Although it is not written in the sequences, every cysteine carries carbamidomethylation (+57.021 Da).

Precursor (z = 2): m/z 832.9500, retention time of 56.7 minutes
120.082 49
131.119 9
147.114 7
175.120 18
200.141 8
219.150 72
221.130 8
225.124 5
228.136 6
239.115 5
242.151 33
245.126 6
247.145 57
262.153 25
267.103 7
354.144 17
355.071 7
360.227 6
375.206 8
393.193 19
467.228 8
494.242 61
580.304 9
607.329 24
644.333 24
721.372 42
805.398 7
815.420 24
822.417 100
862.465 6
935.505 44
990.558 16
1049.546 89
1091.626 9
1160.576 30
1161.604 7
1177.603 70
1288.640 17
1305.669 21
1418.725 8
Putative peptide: FVLQQNLTNITMSR
ID confidence: 0.99
Chemical formula: C72H121N21O22S
Error: +8.3 ppm
Intensity explained: 85%
Organism: Homo sapiens
Measured neutral mass: 1663.885 Da
Matched peaks: [(822.417, "y7"), (1049.546, "y9"), (219.150, "a2"), (1177.603, "y10"), (494.242, "y4"), (247.145, "b2"), (120.082, "imm(F)"), (935.505, "y8"), (721.372, "y6"), (242.151, "internal LQ"), (1160.576, "y10-NH3"), (262.153, "y2"), (644.333, "y11-H2O++"), (607.329, "y5"), (1305.669, "y11"), (393.193, "y3"), (175.120, "y1"), (1288.640, "y11-NH3"), (580.304, "y10-H2O++"), (200.141, "internal NL-CO"), (805.398, "y7-NH3"), (228.136, "internal NL"), (245.126, "y2-NH3"), (360.227, "b3")]

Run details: Taxonomy: Homo sapiens. The data were collected using HCD fragmentation.